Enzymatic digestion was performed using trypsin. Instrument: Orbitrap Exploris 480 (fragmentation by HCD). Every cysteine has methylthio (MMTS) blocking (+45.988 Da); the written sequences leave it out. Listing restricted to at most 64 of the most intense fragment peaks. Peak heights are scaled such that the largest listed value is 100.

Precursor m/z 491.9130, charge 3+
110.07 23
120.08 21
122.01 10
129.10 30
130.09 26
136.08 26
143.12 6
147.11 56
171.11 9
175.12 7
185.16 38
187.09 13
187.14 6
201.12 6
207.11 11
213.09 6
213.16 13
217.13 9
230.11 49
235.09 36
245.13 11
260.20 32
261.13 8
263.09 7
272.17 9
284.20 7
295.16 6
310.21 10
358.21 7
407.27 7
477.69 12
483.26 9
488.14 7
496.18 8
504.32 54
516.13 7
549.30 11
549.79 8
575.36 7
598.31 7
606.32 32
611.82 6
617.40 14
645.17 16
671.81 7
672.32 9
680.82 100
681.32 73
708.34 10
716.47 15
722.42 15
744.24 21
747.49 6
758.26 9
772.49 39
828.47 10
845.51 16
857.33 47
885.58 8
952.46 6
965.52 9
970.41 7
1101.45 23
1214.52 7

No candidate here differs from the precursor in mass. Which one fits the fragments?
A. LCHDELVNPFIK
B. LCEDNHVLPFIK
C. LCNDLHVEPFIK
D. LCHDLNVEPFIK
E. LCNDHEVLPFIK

Pick E, LCNDHEVLPFIK.

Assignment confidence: high
Fragment annotation: 147.11: y1 +K; 260.20: y2 +I; 407.27: y3 +F; 504.32: y4 +P; 617.40: y5 +L; 716.47: y6 +V; 845.51: y7 +E; 549.30: y9++ +DH; 606.32: y10++ +N; 680.82: y11++ +C; 263.09: b2 +LC; 758.26: b6; 857.33: b7 +V; 970.41: b8 +L; 1214.52: b10 +PF; 129.10: y1-H2O; 130.09: y1-NH3; 671.81: y11-H2O++; 672.32: y11-NH3++; 235.09: a2; 185.16: internal VL-CO; 213.16: internal VL; 217.13: internal PF-CO; 245.13: internal PF; 310.21: internal VLP; 358.21: internal LPF; 496.18: internal NDHE; 516.13: internal CNDH; 110.07: immonium H; 120.08: immonium F